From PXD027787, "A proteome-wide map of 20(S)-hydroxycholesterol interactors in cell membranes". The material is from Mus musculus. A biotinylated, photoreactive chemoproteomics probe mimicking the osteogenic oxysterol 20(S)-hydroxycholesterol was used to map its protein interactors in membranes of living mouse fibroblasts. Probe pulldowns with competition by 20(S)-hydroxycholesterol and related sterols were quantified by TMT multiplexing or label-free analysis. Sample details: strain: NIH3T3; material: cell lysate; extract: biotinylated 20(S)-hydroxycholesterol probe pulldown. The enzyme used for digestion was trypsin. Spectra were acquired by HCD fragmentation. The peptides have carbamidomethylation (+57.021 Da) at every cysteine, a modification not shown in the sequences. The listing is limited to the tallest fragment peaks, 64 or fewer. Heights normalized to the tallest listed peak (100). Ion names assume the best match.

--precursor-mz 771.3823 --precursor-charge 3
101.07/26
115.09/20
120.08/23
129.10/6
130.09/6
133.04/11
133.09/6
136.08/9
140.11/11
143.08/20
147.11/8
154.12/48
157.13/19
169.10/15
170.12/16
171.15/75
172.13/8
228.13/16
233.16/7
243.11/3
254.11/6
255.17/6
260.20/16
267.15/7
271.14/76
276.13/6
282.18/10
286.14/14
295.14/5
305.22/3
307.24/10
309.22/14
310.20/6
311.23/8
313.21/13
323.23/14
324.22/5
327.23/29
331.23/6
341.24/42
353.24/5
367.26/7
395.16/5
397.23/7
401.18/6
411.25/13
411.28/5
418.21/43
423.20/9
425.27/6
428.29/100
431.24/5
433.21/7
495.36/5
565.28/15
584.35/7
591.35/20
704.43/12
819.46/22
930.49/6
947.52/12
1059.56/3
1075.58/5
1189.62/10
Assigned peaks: y1 147.11, y2 260.20, y3 331.23, y4 428.29, y5 591.35, y6 704.43, y7 819.46, y8 947.52, y9 1075.58, y10 1189.62, b1 143.08, b2 271.14, b3 418.21, b4 565.28, y1-H2O 129.10, y1-NH3 130.09, y8-NH3 930.49, b2-NH3 254.11, b3-NH3 401.18, a1 115.09, internal PA 169.10, internal NQ 243.11, internal FF-CO 267.15, internal QF 276.13, internal PAL 282.18, internal IGD 286.14, internal FF 295.14, internal QFF 423.20, internal FIGD 433.21, Imm-Q 101.07, Imm-F 120.08, Imm-C(cam) 133.04, Imm-Y 136.08
Best candidate: [Carbamyl]-VQFFIGDLCNQQDLYPALK, 0.90
Mods: carbamylation on the N-terminus | Calculated mass: 2311.1307 Da | Precursor mass error: -2.4 ppm | Share of listed intensity explained: 57% | Backbone bonds with an ion: 14 of 18 | Protein's organism: Mus musculus | Measured neutral mass: 2311.125 Da